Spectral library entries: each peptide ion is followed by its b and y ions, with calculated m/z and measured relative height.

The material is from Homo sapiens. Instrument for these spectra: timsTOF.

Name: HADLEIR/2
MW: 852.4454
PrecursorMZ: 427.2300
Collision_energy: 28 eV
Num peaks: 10
209.103 12 b2
288.203 29 y2
324.130 11 b3
417.246 6 y3
437.214 4 b4
530.330 45 y4
566.257 20 b5
645.357 83 y5
679.341 2 b6
716.394 100 y6

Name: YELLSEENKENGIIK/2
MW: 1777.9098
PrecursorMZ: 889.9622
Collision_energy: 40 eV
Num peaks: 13
293.113 43 b2
406.197 100 b3
519.281 82 b4
544.345 43 y5
606.313 76 b5
801.483 45 y7
864.399 61 b7
915.526 69 y8
1044.568 57 y9
1173.611 65 y10
1260.643 61 y11
1373.727 35 y12
1406.643 32 b12

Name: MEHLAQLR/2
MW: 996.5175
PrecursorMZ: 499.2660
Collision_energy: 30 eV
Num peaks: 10
261.090 43 b2
288.203 21 y2
398.149 100 b3
416.262 22 y3
487.299 61 y4
511.233 32 b4
600.383 100 y5
710.329 12 b6
737.442 68 y6
866.484 68 y7